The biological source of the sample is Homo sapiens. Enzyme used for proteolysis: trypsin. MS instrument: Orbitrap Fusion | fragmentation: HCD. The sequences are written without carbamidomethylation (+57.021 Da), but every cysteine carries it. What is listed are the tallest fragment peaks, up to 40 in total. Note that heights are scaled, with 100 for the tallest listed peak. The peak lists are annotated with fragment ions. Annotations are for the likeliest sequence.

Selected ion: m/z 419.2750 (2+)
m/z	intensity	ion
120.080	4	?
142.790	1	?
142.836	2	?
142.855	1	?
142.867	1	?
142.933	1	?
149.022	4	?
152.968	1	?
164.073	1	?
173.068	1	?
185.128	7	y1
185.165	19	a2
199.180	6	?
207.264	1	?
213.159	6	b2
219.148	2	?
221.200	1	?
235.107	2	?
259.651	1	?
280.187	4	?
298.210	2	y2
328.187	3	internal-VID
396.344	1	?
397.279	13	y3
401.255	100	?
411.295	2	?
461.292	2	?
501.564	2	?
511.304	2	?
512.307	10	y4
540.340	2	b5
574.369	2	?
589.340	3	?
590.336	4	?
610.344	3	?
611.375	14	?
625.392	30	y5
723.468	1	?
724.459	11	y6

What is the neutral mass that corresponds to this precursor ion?
836.535 Da [(m/z − 1.00728) × 2].

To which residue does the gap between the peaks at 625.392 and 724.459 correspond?
Peak-to-peak difference 99.067; matches valine (V), residue mass 99.068.

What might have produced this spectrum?
1) LVIDVIR(+10.01), 99%

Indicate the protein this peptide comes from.
Structural maintenance of chromosomes protein 1A (SMC1A, Q14683), residues 593 to 599.

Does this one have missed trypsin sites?
Zero.